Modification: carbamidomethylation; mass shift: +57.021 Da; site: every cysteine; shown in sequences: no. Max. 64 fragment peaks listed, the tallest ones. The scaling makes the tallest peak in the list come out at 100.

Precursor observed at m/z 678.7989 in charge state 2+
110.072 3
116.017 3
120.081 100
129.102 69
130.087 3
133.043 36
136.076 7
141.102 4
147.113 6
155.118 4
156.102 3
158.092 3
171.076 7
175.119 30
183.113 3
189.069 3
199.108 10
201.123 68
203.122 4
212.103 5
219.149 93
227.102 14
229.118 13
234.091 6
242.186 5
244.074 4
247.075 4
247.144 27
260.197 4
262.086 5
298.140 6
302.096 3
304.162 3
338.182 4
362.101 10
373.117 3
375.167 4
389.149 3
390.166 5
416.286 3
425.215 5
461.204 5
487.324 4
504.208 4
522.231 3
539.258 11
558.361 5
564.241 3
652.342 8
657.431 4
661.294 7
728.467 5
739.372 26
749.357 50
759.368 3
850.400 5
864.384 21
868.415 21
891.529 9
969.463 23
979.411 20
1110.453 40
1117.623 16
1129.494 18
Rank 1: FVMDDAPNYER
Certainty: 99%
Elemental formula: C59H85N15O20S
Mass error: +1.2 ppm
Neutral mass: 1355.583 Da
Marked peaks:
120.081	imm F
136.076	imm Y
158.092	y1-17
175.119	y1
212.103	PN internal
219.149	a2
247.075	MD internal
247.144	b2
302.096	DDA internal
304.162	y2
362.101	MDD internal
375.167	PNY internal
504.208	PNYE internal
564.241	y4-17
661.294	y5-17
749.357	y6
864.384	y7
979.411	y8
1110.453	y9

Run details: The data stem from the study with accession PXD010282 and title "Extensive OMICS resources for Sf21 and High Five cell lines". Species listed for the study: Spodoptera frugiperda and Trichoplusia ni. The proteins underwent trypsin digestion. Fragment peaks have been charge-reduced to 1+ wherever their charge could be determined.